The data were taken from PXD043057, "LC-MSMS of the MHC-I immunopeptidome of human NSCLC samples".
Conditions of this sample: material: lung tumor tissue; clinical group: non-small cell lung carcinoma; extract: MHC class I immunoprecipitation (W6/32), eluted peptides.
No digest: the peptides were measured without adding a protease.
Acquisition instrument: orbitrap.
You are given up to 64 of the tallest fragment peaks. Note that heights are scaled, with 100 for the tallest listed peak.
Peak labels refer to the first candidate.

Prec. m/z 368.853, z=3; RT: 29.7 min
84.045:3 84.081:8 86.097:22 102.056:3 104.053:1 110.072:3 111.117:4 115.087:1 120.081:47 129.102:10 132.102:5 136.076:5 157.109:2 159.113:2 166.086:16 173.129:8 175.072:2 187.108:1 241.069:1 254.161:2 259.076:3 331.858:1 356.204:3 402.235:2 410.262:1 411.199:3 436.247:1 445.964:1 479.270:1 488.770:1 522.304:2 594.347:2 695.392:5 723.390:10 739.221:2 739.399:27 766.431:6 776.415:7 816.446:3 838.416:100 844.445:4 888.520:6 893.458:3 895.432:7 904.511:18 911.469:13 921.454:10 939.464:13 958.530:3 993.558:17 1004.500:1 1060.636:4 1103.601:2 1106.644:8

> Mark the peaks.
84.045 → imm. E-18
102.056 → imm. E
120.081 → imm. F
166.086 → y1
254.161 → b2
410.262 → b3
411.199 → b7-17^2+
594.347 → b5
695.392 → a6
723.390 → b6
838.416 → b7
911.469 → a8
921.454 → b8-18
939.464 → b8

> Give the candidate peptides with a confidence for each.
1) RPRPSEDTF, 0.99

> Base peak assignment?
The ion observed at m/z 838.416 is b7. It represents the first 7 residues (RPRPSED), charge 1+.

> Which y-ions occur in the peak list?
y1.

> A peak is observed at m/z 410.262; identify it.
That's b3 at m/z 410.262, in other words the first 3 residues (RPR), charge 1+.

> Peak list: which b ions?
b2, b3, b5, b6, b7 and b8.